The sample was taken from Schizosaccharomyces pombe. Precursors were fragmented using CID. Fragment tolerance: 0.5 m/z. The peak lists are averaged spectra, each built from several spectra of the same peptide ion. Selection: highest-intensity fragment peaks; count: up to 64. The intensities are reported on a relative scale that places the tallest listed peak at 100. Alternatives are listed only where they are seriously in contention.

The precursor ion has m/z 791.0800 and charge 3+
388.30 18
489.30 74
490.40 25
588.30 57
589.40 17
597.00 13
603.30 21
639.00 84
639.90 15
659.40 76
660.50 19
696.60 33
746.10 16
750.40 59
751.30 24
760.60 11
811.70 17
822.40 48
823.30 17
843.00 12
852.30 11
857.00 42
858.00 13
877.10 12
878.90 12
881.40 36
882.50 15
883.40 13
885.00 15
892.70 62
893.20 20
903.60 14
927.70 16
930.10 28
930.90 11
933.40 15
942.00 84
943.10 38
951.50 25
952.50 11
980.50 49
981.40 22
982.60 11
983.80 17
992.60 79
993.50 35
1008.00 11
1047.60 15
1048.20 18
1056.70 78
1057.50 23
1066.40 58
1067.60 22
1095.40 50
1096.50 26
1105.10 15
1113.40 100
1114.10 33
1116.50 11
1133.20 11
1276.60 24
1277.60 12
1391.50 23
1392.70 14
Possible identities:
1. KFDVLFMVDPIDEYAVTQLK, probability 0.99
Modified residues: none
Formula: C111H171N23O32S
Calculated mass: 2370.2181 Da
Share of listed intensity explained: 71%
Bonds covered: 15 of 19
Species: Schizosaccharomyces pombe
Peaks accounted for: y(3) = 388.30 | y(4) = 489.30 | y(5) = 588.30 | y(6) = 659.40 | y(7) = 822.40 | y(8) = 951.50 | y(9) = 1066.40 | y(11) = 1276.60 | y(11)++ = 639.00 | y(12)++ = 696.60 | y(13)++ = 746.10 | y(14)++ = 811.70 | y(15)++ = 885.00 | b(5) = 603.30 | b(6) = 750.40 | b(7) = 881.40 | b(8) = 980.50 | b(9) = 1095.40 | b(10)++ = 597.00 | b(14)++ = 857.00 | b(15)++ = 892.70 | b(17)++ = 992.60 | b(18)++ = 1056.70 | b(19)++ = 1113.40 | b(18)-H2O++ = 1047.60 | y(4) isotope = 490.40 | y(5) isotope = 589.40 | y(6) isotope = 660.50 | b(6) isotope = 751.30 | y(7) isotope = 823.30 | b(7) isotope = 882.50 | y(8) isotope = 952.50 | b(8) isotope = 981.40 | y(9) isotope = 1067.60 | b(9) isotope = 1096.50 | y(11) isotope = 1277.60